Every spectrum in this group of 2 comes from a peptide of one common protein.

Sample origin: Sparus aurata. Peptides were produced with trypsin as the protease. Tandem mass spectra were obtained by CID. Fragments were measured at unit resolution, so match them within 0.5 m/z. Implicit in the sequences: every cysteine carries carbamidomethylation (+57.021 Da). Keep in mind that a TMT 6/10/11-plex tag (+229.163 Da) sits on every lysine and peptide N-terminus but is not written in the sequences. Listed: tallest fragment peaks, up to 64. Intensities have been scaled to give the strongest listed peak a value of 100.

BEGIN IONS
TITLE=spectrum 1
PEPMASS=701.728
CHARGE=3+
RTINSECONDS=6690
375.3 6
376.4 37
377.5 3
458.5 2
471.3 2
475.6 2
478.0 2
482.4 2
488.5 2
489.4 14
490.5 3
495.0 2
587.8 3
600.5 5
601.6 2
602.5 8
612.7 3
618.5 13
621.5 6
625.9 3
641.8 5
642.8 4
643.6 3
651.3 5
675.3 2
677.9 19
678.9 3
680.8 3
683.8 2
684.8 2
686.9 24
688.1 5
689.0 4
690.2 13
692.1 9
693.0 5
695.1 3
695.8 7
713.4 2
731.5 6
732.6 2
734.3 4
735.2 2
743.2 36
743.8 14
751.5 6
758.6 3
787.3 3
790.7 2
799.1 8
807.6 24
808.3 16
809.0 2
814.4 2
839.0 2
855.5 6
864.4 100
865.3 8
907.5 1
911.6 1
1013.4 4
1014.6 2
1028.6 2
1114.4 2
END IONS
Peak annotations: 376.4 y1; 377.5 y1 isotope; 489.4 y2; 490.5 y2 isotope; 600.5 y3-H2O; 602.5 b4; 618.5 y3; 621.5 b10++; 677.9 b11-H2O++; 686.9 b11++; 731.5 y4; 732.6 y4 isotope; 743.8 b12++; 751.5 y11++; 799.1 b13-H2O++; 808.3 b13++; 864.4 b14++; 911.6 b7
Peptide: ALSTPPDTQTMIELK (prob. 99%)

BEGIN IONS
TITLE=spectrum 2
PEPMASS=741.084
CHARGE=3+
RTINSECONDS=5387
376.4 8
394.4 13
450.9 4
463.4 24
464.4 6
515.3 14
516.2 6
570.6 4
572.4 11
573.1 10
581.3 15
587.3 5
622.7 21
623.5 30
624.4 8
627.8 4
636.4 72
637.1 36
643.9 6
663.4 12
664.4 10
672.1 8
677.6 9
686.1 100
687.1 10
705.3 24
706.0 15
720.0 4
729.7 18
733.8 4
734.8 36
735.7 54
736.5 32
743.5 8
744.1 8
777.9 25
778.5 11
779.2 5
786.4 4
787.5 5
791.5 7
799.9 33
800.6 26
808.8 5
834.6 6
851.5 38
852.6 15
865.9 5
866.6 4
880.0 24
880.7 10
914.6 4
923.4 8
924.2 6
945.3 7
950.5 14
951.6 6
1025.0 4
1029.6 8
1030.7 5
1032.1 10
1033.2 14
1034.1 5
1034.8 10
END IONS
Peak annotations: 376.4 y1; 394.4 b3++; 450.9 b4++; 463.4 y2; 464.4 y2 isotope; 515.3 b5++; 572.4 b6++; 623.5 y3; 624.4 y3 isotope; 636.4 b7++; 686.1 b8++; 736.5 y4; 743.5 b9++; 799.9 b10++; 851.5 y5; 852.6 y5 isotope; 880.0 b11++; 914.6 b12-H2O++; 923.4 b12++; 950.5 y6; 951.6 y6 isotope
Peptide: KAELENQVDLCSK (prob. 99%)

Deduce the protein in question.
Dynein axonemal heavy chain 7 (DNAH7, A0A671W003).